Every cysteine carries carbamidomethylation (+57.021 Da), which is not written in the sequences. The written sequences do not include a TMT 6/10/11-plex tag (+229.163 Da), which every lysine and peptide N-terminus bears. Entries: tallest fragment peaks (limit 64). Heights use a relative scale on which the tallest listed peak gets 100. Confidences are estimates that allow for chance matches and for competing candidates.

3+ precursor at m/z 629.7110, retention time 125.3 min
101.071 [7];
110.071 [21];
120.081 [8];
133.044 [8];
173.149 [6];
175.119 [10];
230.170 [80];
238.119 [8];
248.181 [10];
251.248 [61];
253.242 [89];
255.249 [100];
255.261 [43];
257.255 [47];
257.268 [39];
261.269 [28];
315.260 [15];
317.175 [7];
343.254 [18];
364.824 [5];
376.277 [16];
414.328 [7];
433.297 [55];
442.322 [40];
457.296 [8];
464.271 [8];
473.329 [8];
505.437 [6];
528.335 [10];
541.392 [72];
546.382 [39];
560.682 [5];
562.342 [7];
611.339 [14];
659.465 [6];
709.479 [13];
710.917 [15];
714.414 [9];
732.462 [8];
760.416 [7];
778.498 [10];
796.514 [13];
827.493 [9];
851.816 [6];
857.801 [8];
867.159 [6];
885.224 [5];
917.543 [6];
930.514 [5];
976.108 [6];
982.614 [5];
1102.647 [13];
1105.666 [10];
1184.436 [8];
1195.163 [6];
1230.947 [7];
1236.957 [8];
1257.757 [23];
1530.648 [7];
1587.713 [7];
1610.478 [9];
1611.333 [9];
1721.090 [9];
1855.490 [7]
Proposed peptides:
1. IVVPASQCGSLIGK	toss-up
2. LVVPASQCGSLIGK	toss-up
Leucine and isoleucine cannot be told apart here.
Neutral mass: 1886.111 Da
Matched peaks (top candidate):
101.071  imm Q
133.044  imm C(cam)
230.170  intact tag
315.260  a(1)
343.254  b(1)
376.277  y(1)
414.328  a(2)
433.297  y(2)
442.322  b(2)
541.392  b(3)
546.382  y(3)
659.465  y(4)
709.479  b(5)
778.498  b(6)-H2O
796.514  b(6)

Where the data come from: Sample organism: Cyprinodon variegatus. Recorded for this sample: run type: fraction series; material: liver; sex: male; TMT mix: 5 ethinyl estradiol 100 ng/L pools and 5 solvent control (DMSO) pools; time: 7 days exposure. The protease here was trypsin. The peptides were measured on LTQ Orbitrap Elite.